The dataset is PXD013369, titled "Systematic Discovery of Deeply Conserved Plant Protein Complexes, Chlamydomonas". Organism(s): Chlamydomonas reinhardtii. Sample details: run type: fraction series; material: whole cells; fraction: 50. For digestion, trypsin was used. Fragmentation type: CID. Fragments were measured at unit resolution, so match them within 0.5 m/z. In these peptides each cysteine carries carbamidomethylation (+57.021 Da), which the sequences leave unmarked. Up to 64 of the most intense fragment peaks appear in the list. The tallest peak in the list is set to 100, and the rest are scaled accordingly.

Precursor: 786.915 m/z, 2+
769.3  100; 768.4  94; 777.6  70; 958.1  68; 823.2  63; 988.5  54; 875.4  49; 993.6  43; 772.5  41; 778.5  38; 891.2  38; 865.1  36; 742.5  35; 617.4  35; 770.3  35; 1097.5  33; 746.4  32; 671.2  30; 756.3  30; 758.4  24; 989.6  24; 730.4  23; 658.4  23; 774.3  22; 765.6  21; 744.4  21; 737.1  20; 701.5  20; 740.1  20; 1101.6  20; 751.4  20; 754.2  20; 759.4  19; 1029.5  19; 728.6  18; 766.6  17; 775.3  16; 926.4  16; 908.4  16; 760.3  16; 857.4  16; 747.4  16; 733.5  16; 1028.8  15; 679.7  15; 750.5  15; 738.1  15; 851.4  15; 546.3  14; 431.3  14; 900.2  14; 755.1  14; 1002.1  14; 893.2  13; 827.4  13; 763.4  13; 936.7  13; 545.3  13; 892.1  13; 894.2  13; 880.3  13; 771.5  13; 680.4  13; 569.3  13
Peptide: LTQELLEEADQKR - high
Modifications: none
Backbone bonds with an ion: 8 of 12
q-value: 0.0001
From protein: DEAH-box nuclear pre-mRNA splicing factor (CHLRE_08g358563v5, A0A2K3DG81)
Location: 116-128
Protein's organism: Chlamydomonas reinhardtii
Peak annotations:
ion	m/z
y3	431.3
y4	546.3
y5	617.4
y6	746.4
y7	875.4
y8	988.5
y9	1101.6
y12++	730.4
b7	827.4
b6-H2O	680.4
precursor-H2O++	777.6
y6 isotope	747.4
y8 isotope	989.6